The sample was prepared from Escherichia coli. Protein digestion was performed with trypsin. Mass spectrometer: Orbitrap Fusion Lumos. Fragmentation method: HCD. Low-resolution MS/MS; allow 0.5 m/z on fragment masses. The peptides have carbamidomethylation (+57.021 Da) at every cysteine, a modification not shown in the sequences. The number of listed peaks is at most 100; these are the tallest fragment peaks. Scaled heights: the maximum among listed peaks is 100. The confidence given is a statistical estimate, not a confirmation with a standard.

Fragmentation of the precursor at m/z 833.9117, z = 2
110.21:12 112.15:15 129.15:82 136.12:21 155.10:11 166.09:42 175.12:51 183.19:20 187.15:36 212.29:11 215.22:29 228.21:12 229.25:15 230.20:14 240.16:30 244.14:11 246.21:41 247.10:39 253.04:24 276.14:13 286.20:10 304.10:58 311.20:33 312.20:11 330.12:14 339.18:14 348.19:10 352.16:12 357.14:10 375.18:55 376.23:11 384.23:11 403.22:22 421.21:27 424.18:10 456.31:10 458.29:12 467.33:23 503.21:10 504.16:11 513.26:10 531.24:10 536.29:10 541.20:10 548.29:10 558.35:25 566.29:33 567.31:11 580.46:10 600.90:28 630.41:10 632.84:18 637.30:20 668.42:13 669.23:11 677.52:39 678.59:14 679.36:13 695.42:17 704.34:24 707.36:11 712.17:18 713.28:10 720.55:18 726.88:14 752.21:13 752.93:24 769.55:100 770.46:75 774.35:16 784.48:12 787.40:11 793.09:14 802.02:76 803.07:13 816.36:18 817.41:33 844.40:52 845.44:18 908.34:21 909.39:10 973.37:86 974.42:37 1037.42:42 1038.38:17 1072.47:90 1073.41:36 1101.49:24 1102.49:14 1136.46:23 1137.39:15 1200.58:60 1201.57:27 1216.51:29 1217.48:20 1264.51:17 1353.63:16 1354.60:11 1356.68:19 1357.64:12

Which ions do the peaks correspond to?
b3 304.10; y3 375.18; y1 175.12; y9 1037.42; y2 246.21; y6 704.34; y10 1136.46; b4 403.22; y8 908.34; b8 816.36; y11^2+ 632.84; y11 1264.51; y9 iso1 1038.38; y10 iso1 1137.39; a3 276.14; y14^2+ 784.48; y4 504.16; y3 iso1 376.23; b6 630.41; a5 503.21; b3-H2O 286.20; b5 531.24; y3-H2O 357.14; b5-H2O 513.26; y8 iso1 909.39

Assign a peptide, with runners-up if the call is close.
VM(+15.99)GVKVEGM(+15.99)SLEEAR
Chance of being right: 99%

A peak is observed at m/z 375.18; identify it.
The peak at m/z 375.18 is y3: the last 3 residues (EAR), charge 1+.

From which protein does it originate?
Lactaldehyde reductase (fucO, P0A9S2), residues 305 to 319.